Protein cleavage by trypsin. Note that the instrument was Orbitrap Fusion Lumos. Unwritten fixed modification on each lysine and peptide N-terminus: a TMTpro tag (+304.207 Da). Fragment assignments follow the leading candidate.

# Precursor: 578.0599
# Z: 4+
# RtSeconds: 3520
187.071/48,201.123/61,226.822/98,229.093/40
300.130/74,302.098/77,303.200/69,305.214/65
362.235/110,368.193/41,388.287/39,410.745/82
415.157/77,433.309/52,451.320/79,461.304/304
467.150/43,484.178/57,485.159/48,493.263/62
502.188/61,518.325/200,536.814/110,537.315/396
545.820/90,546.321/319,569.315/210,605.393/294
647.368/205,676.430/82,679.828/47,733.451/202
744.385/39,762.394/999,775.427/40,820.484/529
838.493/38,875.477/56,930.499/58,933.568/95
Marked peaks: internal-GE (187.071) | internal-IS (201.123) | internal-GGN (229.093) | internal-GGNA (300.130) | internal-GED (302.098) | y3++ (303.200) | whole tag (305.214) | b1 (362.235) | y6++ (410.745) | a2 (433.309) | y1 (451.320) | b2 (461.304) | b3 (518.325) | y3 (605.393) | b4 (647.368) | y4 (676.430) | y5 (733.451) | b5-H2O (744.385) | b5 (762.394) | y6 (820.484) | b6 (875.477) | y7 (933.568)
Putative peptide: GVGEDISDGGNAISGAAT(-h2o)K
Assignment confidence: 0.90
Chemical formula: C85[13C]14H163N23[15N]4O35
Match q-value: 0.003
Precursor neutral mass: 2308.210 Da